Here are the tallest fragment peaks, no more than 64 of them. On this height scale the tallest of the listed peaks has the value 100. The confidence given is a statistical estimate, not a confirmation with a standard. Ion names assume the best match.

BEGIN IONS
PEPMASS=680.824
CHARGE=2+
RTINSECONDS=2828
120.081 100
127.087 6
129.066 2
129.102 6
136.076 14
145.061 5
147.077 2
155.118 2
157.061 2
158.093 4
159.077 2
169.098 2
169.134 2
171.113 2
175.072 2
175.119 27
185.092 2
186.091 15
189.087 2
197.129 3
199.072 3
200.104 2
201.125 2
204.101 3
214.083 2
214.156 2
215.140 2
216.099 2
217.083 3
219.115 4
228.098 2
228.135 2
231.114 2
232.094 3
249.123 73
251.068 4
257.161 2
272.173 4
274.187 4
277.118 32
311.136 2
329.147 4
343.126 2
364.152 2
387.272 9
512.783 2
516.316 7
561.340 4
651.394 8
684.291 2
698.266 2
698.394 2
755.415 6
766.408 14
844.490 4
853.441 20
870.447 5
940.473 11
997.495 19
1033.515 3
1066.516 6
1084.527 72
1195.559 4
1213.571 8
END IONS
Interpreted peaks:
175.119  y1+ +R
274.187  y2+ +V
387.272  y3+ +I
516.316  y4+ +E
766.408  y6+ +SY
853.441  y7+ +S
940.473  y8+ +S
997.495  y9+ +G
1084.527  y10+ +S
1213.571  y11+ +E
277.118  b2+ +FE
364.152  b3+ +S
158.093  y1-NH3+
257.161  y2-NH3+
1066.516  y10-H2O+
1195.559  y11-H2O+
249.123  a2+
145.061  int SG
147.077  int SS-CO
157.061  int SS-H2O
175.072  int SS
189.087  int ES-CO
199.072  int ES-H2O
214.083  int SGS-H2O
217.083  int ES
232.094  int SGS
120.081  imm(F)
136.076  imm(Y)
ID: FESGSSSYEIVR - almost certain
Molecular formula: C59H89N15O22
Calculated monoisotopic mass: 1359.6307 Da
Backbone bonds with an ion: 10 of 11
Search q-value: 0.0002
Protein: Intraflagellar transport protein 122 homolog (PTSG_11988, F2U4R0)
Protein positions: 1102-1113
Precursor neutral mass: 1359.633 Da
Order not fixed by the main ion series: S7-Y8

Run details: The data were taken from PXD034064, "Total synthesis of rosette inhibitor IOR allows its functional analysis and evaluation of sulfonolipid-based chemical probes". The sample was digested using trypsin.